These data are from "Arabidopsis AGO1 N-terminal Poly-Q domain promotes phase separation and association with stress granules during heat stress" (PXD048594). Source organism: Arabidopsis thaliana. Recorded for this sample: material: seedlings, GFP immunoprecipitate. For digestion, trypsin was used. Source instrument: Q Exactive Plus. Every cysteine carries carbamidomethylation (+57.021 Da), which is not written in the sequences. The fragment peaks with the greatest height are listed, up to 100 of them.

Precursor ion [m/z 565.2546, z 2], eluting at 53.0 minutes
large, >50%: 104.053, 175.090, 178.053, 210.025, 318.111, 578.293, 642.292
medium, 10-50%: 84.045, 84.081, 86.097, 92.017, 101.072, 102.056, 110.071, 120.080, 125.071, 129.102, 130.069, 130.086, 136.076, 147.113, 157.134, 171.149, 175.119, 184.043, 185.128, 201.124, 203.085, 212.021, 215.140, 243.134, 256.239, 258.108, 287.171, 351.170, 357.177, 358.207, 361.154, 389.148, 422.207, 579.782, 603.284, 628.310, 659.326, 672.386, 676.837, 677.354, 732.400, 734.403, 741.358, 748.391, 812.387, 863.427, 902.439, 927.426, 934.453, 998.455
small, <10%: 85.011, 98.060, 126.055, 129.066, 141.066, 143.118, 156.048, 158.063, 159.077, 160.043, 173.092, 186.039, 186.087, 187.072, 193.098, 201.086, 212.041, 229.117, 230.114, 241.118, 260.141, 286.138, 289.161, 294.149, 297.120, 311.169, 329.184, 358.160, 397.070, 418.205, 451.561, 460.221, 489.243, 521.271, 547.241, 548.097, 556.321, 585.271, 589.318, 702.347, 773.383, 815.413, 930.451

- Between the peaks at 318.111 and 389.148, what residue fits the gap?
  The gap comes to 71.037. The residue that fits is alanine (A), residue mass 71.037.

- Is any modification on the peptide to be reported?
  Yes. To report: oxidation on M10.

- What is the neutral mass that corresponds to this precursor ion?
  The value is 1128.495 Da, the product of (m/z − 1.00728) and 2.

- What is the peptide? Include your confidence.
  MADAVGYAGM[+15.9949]K
Certainty: 99%

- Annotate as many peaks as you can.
  147.113: y1, 294.149: y2, 351.170: y3, 422.207: y4, 585.271: y5, 642.292: y6, 741.358: y7, 812.387: y8, 927.426: y9, 998.455: y10, 203.085: b2, 318.111: b3, 389.148: b4, 129.102: y1-H2O, 130.086: y1-NH3, 287.171: y3-CH4SO, 358.207: y4-CH4SO, 521.271: y5-CH4SO, 578.293: y6-CH4SO, 863.427: y9-CH4SO, 175.090: a2, 361.154: a4, 258.108: internal ADA, 286.138: internal DAV, 357.177: internal ADAV, 84.081: imm(K-NH3), 104.053: imm(M), 136.076: imm(Y)

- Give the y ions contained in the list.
  y1, y2, y3, y4, y5, y6, y7, y8, y9 and y10.

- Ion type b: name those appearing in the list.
  b2, b3 and b4.

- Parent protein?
  Oleosin 20.3 kDa (OL2, Q42431), residues 147 to 157.